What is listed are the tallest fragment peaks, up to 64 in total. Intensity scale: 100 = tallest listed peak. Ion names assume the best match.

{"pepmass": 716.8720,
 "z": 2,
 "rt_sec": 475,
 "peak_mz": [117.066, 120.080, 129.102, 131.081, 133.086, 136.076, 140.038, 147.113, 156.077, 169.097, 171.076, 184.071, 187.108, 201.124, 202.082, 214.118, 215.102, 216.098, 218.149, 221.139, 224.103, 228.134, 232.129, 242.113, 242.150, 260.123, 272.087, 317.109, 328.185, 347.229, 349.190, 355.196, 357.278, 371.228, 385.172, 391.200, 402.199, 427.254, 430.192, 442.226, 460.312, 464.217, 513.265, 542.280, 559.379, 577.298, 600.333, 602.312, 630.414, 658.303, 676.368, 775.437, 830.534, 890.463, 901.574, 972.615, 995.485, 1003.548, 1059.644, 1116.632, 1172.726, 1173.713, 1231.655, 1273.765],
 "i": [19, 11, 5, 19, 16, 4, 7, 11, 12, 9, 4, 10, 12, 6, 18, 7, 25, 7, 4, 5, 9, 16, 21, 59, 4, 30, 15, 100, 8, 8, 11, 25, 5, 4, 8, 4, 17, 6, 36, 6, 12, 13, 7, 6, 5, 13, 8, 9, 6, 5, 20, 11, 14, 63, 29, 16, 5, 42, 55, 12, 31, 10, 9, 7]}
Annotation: no ion series assigned
Candidate peptides: none found
Measured neutral mass: 1431.729 Da

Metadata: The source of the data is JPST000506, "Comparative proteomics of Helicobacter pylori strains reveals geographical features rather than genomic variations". Sample conditions: organism: Helicobacter pylori. Digestion was done with trypsin.